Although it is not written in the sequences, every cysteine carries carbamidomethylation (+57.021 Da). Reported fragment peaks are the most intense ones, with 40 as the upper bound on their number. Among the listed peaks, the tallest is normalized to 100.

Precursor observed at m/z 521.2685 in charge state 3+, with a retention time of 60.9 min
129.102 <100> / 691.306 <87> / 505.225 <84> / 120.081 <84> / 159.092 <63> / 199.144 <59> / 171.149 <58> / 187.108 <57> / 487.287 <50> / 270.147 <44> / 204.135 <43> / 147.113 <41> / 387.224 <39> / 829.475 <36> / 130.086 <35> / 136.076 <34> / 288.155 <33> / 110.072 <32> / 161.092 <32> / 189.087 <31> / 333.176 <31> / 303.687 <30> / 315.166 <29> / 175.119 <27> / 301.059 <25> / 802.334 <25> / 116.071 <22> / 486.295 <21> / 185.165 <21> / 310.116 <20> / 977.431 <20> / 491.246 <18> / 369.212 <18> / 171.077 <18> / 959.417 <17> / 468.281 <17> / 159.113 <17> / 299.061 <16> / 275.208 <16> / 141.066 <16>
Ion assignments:
129.102,y1-H2O
691.306,y6
505.225,y5
159.092,imm. W
199.144,int VV
171.149,int VV-CO
187.108,y2-NH3
270.147,b3-H2O
204.135,y2
147.113,y1
387.224,b4
130.086,y1-NH3
288.155,b3
161.092,a2
189.087,b2
333.176,y3
315.166,y3-H2O
802.334,y7-NH3
486.295,b5
977.431,y9
369.212,b4-H2O
171.077,b2-H2O
959.417,y9-H2O
468.281,b5-H2O
Best candidate: TSVVVVGTQWGDEGK (prob. 99%)
Mods: none | Intensity explained: 68% | Cleavages seen: 10 of 14 | Taxon: Streptococcus mutans | Stretches of unproven order: T1-S2, G7-Q9, G11-D12

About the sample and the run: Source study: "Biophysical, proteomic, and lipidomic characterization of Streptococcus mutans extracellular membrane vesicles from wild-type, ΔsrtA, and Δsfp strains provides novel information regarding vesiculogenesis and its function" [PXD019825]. The origin of the sample is Streptococcus mutans serotype C. Recorded for this sample: material: cytoplasmic membrane; medium: Terleckyj defined medium; genotype: wild type. Proteins were cut into peptides with trypsin. These spectra were measured on Q Exactive HF.